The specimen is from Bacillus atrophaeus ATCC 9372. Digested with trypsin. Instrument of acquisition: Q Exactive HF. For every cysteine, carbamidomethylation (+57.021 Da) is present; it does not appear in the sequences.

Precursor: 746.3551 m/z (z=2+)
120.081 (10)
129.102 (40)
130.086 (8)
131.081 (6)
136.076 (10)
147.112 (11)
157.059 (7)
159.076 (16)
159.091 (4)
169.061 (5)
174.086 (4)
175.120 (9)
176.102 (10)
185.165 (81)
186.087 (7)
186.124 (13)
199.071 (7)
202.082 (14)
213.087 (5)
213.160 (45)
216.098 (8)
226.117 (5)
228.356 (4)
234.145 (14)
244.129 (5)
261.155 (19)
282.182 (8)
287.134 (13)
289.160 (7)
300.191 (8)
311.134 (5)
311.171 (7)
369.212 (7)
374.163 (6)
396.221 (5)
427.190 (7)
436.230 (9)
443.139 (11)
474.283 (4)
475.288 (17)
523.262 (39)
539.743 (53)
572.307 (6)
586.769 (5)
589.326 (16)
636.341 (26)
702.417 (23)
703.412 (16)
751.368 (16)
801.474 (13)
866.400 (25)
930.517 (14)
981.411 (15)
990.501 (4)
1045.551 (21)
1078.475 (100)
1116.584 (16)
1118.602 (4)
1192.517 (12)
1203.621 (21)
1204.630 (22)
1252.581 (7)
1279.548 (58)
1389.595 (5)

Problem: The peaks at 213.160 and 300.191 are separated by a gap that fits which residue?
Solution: The gap amounts to 87.031; the matching residue is serine (S) at residue mass 87.032.

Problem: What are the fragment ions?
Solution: y9+ 1078.475, a2+ 185.165, y11+ 1279.548, y9++ 539.743, b2+ 213.160, y4+ 523.262, y5+ 636.341, y7+ 866.400, y6+ 751.368, y8+ 981.411, SN internal 202.082, y10+ 1192.517, PDDD internal 443.139, Imm-F 120.081, y3+ 436.230, y1+ 175.120, b3+ 300.191, b3-H2O+ 282.182, y2+ 289.160, b4-H2O+ 396.221, PD internal 213.087, SN-CO internal 174.086

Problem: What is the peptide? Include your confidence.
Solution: {"LVSNPDDDISFNR": "confident"}
Further peaks fit a co-eluting peptide: TGQSADEVLNTLNK [z=2] - y1+ 147.112, b2+ 159.076, y2+ 261.155, b3+ 287.134, b4+ 374.163, y4+ 475.288, y5+ 589.326, y7+ 801.474, y8+ 930.517, y9+ 1045.551, y10+ 1116.584, y11+ 1203.621